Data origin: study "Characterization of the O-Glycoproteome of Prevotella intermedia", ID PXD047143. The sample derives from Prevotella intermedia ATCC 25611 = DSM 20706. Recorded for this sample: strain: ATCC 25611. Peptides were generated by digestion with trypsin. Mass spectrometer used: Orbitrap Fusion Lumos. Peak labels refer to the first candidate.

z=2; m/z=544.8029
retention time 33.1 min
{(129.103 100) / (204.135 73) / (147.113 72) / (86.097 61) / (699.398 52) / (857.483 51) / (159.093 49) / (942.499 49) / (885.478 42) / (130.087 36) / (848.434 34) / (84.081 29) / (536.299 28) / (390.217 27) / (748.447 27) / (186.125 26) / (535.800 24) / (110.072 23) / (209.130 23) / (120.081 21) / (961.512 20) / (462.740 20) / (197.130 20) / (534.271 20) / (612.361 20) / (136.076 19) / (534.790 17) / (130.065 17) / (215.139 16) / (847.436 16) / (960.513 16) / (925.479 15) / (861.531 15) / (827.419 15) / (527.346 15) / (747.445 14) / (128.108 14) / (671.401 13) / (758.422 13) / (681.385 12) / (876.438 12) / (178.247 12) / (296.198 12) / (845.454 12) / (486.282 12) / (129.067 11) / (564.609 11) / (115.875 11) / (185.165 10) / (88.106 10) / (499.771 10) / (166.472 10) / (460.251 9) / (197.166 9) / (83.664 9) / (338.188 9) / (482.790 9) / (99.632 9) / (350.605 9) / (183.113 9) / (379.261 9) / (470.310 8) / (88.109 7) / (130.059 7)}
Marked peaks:
84.081 imm K-NH3
86.097 imm L/I
129.103 y1-H2O
130.087 y1-NH3
147.113 y1
159.093 imm W
186.125 y2-H2O
204.135 y2
390.217 y3
534.271 y5
535.800 prec-H2O 2+
536.299 prec-NH3 2+
612.361 b5
671.401 a6
681.385 b6-H2O
699.398 b6
857.483 a7
885.478 b7
925.479 b8-NH3
942.499 b8
Sequences that fit:
  RVWLGSWGK: 99%
Matched intensity: 57%
Cleavages seen: 5 of 8
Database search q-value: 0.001
Measured neutral mass: 1087.591 Da